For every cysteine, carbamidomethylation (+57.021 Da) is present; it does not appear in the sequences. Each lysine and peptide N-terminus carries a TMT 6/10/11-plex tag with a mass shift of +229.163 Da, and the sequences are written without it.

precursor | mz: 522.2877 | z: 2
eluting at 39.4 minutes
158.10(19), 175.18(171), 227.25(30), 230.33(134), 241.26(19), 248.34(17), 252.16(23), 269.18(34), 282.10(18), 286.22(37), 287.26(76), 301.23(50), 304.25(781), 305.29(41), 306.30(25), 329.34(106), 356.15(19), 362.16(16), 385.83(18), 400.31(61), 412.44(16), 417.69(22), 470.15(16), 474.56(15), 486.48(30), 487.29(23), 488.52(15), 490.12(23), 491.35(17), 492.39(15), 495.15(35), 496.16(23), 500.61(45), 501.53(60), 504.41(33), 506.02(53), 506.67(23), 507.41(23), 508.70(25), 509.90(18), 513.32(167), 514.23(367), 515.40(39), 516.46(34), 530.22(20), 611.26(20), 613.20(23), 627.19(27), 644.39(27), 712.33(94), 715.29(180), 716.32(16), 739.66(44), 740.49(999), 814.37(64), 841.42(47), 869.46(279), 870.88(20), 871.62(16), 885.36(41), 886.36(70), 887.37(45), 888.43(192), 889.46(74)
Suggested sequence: VANPEER [98%]
Mods: only the fixed ones | Formula: C41[13C]4H75N12[15N]O15 | Error: -0.2 ppm | Intensity explained: 55% | Backbone bonds with an ion: 4 of 6 | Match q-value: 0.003 | Protein match: Formimidoyltransferase-cyclodeaminase (PAPYR_10839, A0ABQ8U6W1) | Position in protein: 422-428 | Species: Paratrimastix pyriformis | Neutral mass: 1042.561 Da | Order not shown by the fragments: N3-E5
Fragment matches: 175.18: y1 | 286.22: y2-H2O | 287.26: y2-NH3 | 301.23: a1 | 304.25: y2 | 329.34: b1 | 400.31: b2 | 486.48: a3 | 644.39: y5 | 715.29: y6 | 716.32: y6 iso1 | 740.49: b5 | 869.46: b6

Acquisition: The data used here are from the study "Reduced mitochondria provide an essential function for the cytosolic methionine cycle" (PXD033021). Sample origin: Paratrimastix pyriformis. Experimental condition: material: cells; tmt channels: differential centrifugation subcellular fractions (LOPIT). Enzyme: trypsin. Instrument: Orbitrap Fusion; fragmentation: CID. Fragment m/z values are accurate only to about 0.5.